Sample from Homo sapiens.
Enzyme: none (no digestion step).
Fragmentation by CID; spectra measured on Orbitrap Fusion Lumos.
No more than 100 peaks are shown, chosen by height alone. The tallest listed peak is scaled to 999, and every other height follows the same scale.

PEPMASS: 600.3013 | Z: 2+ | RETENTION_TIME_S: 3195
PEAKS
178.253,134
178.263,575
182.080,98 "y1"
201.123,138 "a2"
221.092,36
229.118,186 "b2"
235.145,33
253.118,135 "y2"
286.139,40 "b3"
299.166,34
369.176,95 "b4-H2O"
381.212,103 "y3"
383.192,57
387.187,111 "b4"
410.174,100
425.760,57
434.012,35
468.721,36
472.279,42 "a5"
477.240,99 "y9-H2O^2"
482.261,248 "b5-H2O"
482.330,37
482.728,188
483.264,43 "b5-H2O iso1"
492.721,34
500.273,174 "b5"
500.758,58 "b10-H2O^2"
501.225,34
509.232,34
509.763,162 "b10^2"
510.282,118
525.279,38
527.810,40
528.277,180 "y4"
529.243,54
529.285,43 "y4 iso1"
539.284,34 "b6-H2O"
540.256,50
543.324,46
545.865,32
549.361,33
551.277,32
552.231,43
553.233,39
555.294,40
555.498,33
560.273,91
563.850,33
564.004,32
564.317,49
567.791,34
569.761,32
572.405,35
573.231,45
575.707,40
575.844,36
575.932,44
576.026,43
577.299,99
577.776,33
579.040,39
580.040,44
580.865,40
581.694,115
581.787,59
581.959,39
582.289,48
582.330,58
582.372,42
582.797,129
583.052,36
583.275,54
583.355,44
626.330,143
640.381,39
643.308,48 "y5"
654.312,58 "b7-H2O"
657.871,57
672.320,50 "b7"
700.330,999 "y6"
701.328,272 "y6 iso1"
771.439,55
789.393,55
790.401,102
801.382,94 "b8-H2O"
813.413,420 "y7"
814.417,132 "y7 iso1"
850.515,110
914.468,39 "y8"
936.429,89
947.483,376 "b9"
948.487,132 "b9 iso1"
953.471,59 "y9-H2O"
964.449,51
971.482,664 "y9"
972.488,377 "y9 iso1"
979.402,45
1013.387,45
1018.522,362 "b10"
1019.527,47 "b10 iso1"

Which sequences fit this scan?
#1 VEGTIGDFKAY 99%

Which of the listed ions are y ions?
y1, y2, y3, y4, y5, y6, y7, y8 and y9.

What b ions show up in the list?
b2, b3, b4, b5, b7, b9 and b10.